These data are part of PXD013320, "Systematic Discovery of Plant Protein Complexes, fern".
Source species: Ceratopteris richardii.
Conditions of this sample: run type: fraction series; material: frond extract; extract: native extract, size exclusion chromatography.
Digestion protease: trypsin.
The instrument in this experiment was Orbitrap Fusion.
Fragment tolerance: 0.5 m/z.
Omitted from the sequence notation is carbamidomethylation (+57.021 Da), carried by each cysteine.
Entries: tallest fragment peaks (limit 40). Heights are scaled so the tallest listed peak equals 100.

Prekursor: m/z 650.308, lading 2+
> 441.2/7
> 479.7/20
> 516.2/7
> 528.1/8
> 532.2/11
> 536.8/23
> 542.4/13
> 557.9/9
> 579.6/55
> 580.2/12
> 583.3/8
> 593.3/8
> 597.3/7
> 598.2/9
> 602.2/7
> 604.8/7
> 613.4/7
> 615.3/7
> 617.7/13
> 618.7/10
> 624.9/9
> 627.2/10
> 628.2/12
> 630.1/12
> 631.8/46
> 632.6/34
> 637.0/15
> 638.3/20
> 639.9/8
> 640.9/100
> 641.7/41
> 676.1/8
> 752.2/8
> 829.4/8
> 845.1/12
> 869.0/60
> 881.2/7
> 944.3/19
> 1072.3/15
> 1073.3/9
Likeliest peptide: NLQVM(+15.99)QEMYK [0.90]
Mods: oxidation on M5
Molecular formula: C55H90N14O18S2
Intensity explained: 28%
Bonds covered: 6 of 9
Taxon: Ceratopteris richardii
Measured neutral mass: 1298.601 Da
Peaks accounted for:
> 441.2/7 (y3)
> 479.7/20 (?)
> 516.2/7 (?)
> 528.1/8 (?)
> 532.2/11 (?)
> 536.8/23 (y8++)
> 542.4/13 (?)
> 557.9/9 (?)
> 579.6/55 (?)
> 580.2/12 (?)
> 583.3/8 (?)
> 593.3/8 (y9++)
> 597.3/7 (?)
> 598.2/9 (?)
> 602.2/7 (b5)
> 604.8/7 (?)
> 613.4/7 (?)
> 615.3/7 (?)
> 617.7/13 (?)
> 618.7/10 (?)
> 624.9/9 (?)
> 627.2/10 (?)
> 628.2/12 (?)
> 630.1/12 (?)
> 631.8/46 (?)
> 632.6/34 (?)
> 637.0/15 (?)
> 638.3/20 (?)
> 639.9/8 (?)
> 640.9/100 (parent-H2O++)
> 641.7/41 (?)
> 676.1/8 (?)
> 752.2/8 (?)
> 829.4/8 (?)
> 845.1/12 (y6)
> 869.0/60 (?)
> 881.2/7 (?)
> 944.3/19 (y7)
> 1072.3/15 (y8)
> 1073.3/9 (y8 M+1)